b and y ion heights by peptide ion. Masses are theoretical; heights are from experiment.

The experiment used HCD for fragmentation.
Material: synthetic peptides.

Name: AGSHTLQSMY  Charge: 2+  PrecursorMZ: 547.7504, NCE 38
129.07;2 (b_2),
182.08;100 (y_1),
216.10;21 (b_3),
313.12;6 (y_2),
348.18;4 (b_7++),
353.16;10 (b_4),
454.20;29 (b_5),
567.29;22 (b_6),
695.35;17 (b_7),
782.38;26 (b_8)

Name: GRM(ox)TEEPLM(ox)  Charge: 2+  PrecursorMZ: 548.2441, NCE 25
166.05;100 (y_1),
214.13;1 (b_2),
279.14;10 (y_2),
360.65;2 (b_6++),
361.17;1 (b_3),
376.19;70 (y_3),
409.18;29 (b_7++),
462.21;2 (b_4),
465.72;10 (b_8++),
505.23;5 (y_4),
591.26;13 (b_5),
720.30;94 (b_6),
817.35;4 (b_7),
930.43;100 (b_8)

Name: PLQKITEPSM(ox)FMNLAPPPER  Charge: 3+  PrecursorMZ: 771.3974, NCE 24
211.14;3 (b_2),
298.16;24 (y_5++),
339.20;4 (b_3),
498.27;7 (y_4),
571.30;4 (b_10++),
580.38;3 (b_5),
595.32;100 (y_5),
644.83;6 (b_11++),
666.36;34 (y_6),
681.43;6 (b_6),
710.35;3 (b_12++),
751.86;7 (y_13++),
767.38;12 (b_13++),
779.44;11 (y_7),
810.47;14 (b_7),
823.92;25 (b_14++),
859.44;19 (b_15++),
866.91;3 (y_15++),
893.48;18 (y_8),
994.56;2 (b_9),
1024.52;4 (y_9),
1171.59;2 (y_10),
1288.66;3 (b_11),
1717.87;6 (b_15)

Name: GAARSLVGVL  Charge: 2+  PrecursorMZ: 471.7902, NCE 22
129.07;2 (b_2),
132.10;63 (y_1),
200.10;1 (b_3),
231.17;12 (y_2),
278.66;1 (b_6++),
288.19;12 (y_3),
328.20;2 (b_7++),
356.20;3 (b_4),
356.71;32 (b_8++),
387.26;5 (y_4),
406.24;64 (b_9++),
407.76;1 (y_8++),
443.24;1 (b_5),
500.34;1 (y_5),
556.32;10 (b_6),
587.38;1 (y_6),
655.39;48 (b_7),
712.41;100 (b_8),
743.48;1 (y_7),
811.48;85 (b_9),
814.51;2 (y_8)

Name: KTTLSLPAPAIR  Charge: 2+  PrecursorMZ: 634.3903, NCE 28
175.12;17 (y_1),
230.15;9 (b_2),
444.28;9 (b_4),
456.29;4 (y_4),
531.31;4 (b_5),
624.38;100 (y_6),
644.40;30 (b_6),
737.47;15 (y_7),
824.50;31 (y_8),
937.58;11 (y_9),
1038.63;24 (y_10),
1139.68;23 (y_11)

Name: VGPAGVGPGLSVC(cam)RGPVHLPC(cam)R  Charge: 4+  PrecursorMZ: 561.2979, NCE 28
157.10;10 (b_2),
175.12;13 (y_1),
254.15;10 (b_3),
325.19;13 (b_4),
341.68;10 (y_5++),
382.21;19 (b_5),
432.20;26 (y_3),
481.28;9 (b_6),
545.29;12 (y_4),
568.96;44 (y_15+++),
587.97;100 (y_16+++),
620.99;22 (y_17+++),
626.31;13 (y_10++),
640.00;54 (y_18+++),
654.35;18 (b_14++),
663.68;27 (y_19+++),
675.85;10 (y_11++),
682.35;33 (y_5),
696.03;8 (y_20+++),
715.04;20 (y_21+++),
719.36;39 (y_12++),
804.42;14 (y_14++),
852.94;13 (y_15++),
881.45;22 (y_16++)

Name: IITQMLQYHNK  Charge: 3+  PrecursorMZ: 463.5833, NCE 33
131.08;11 (y_2++),
147.11;100 (y_1),
227.18;31 (b_2),
261.16;50 (y_2),
328.22;5 (b_3),
398.21;39 (y_3),
467.23;7 (y_7++),
561.28;25 (y_4),
581.79;12 (y_9++),
689.34;17 (y_5),
802.42;32 (y_6),
933.46;41 (y_7)

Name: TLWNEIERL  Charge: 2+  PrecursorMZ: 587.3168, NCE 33
132.10;1 (y_1),
215.14;19 (b_2),
265.67;1 (y_4++),
288.20;12 (y_2),
401.22;3 (b_3),
417.25;18 (y_3),
480.25;3 (y_7++),
515.26;2 (b_4),
530.33;28 (y_4),
536.79;1 (y_8++),
644.30;1 (b_5),
659.37;29 (y_5),
757.39;2 (b_6),
773.42;72 (y_6),
959.49;100 (y_7),
1042.53;1 (b_8),
1072.58;2 (y_8)

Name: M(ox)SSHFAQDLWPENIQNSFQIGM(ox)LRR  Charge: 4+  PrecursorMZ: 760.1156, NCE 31
175.12;4 (y_1),
235.07;1 (b_2),
403.17;2 (b_7++),
459.17;2 (b_4),
460.68;21 (b_8++),
517.22;4 (b_9++),
562.31;1 (y_9++),
606.23;4 (b_5),
606.98;42 (y_15+++),
610.26;11 (b_10++),
619.33;4 (y_10++),
658.79;1 (b_11++),
669.01;6 (y_16+++),
677.27;4 (b_6),
683.36;10 (y_11++),
739.90;6 (y_12++),
796.92;18 (y_13++),
805.33;3 (b_7),
861.44;11 (y_14++),
909.97;100 (y_15++),
920.36;24 (b_8),
1003.01;7 (y_16++),
1033.44;36 (b_9),
1219.52;8 (b_10)

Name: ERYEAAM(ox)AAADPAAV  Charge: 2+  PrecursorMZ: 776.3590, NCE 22
118.09;1 (y_1),
189.12;12 (y_2),
260.16;2 (y_3),
286.15;1 (b_2),
357.21;86 (y_4),
434.19;1 (b_7++),
449.21;1 (b_3),
469.71;4 (b_8++),
472.24;21 (y_5),
505.22;9 (b_9++),
540.74;6 (b_10++),
543.28;7 (y_6),
578.26;4 (b_4),
598.26;27 (b_11++),
614.31;6 (y_7),
646.78;44 (b_12++),
649.29;6 (b_5),
682.30;80 (b_13++),
685.35;5 (y_8),
717.82;100 (b_14++),
720.33;5 (b_6),
832.39;3 (y_9),
867.37;10 (b_7),
903.42;2 (y_10),
938.40;9 (b_8),
974.46;1 (y_11),
1009.44;18 (b_9),
1080.48;33 (b_10),
1195.50;90 (b_11),
1363.59;8 (b_13),
1434.63;1 (b_14)

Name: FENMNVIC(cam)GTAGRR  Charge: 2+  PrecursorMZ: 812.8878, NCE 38
175.12;100 (y_1),
277.12;67 (b_2),
391.16;84 (b_3),
522.20;8 (b_4),
617.35;16 (y_6),
617.81;15 (y_11++),
636.24;16 (b_5),
674.83;34 (y_12++),
777.38;18 (y_7),
890.46;17 (y_8),
1103.57;11 (y_10)

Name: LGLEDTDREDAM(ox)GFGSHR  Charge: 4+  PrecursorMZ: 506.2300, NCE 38
156.59;3 (y_2++),
171.11;45 (b_2),
175.12;52 (y_1),
200.11;3 (y_3++),
228.62;5 (y_4++),
284.20;4 (b_3),
302.15;5 (y_5++),
312.18;12 (y_2),
330.66;5 (y_6++),
399.21;15 (y_3),
404.18;3 (y_7++),
413.24;2 (b_4),
456.23;100 (y_4),
572.76;7 (b_10++),
603.30;24 (y_5),
608.28;12 (b_11++),
639.79;6 (y_11++),
660.32;70 (y_6),
681.80;2 (b_12++),
697.30;5 (y_12++),
747.82;14 (y_13++),
805.34;18 (y_14++),
807.36;3 (y_7),
869.86;17 (y_15++),
878.39;4 (y_8),
900.44;1 (b_8),
1144.51;2 (b_10),
1215.55;1 (b_11)

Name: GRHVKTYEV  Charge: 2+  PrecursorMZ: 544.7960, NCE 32
118.09;8 (y_1),
214.13;18 (b_2),
247.13;8 (y_2),
289.68;18 (b_5++),
340.20;26 (b_6++),
351.19;17 (b_3),
410.19;11 (y_3),
421.74;48 (b_7++),
438.23;12 (y_7++),
450.26;64 (b_4),
486.26;81 (b_8++),
578.35;100 (b_5),
639.33;17 (y_5),
679.40;21 (b_6),
842.46;23 (b_7),
971.51;10 (b_8)

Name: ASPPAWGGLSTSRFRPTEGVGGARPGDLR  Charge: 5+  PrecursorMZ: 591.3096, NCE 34
159.08;6 (b_2),
175.12;6 (y_1),
256.13;1 (b_3),
279.16;2 (y_5++),
288.20;100 (y_2),
353.18;1 (b_4),
392.72;1 (y_7++),
403.23;1 (y_3),
421.24;1 (y_8++),
449.75;1 (y_9++),
460.25;1 (y_4),
461.24;1 (y_14+++),
499.28;1 (y_10++),
513.28;1 (y_15+++),
527.79;2 (y_11++),
557.30;5 (y_5),
562.30;1 (y_16+++),
592.31;2 (y_12++),
642.84;1 (y_13++),
643.35;1 (y_18+++),
691.36;2 (y_14++),
706.04;1 (y_20+++),
762.74;1 (y_22+++),
781.75;1 (y_23+++),
799.41;1 (b_24+++),
831.76;1 (b_25+++),
837.43;2 (b_9),
843.77;1 (y_24+++),
867.45;1 (y_25+++),
899.80;1 (y_26+++)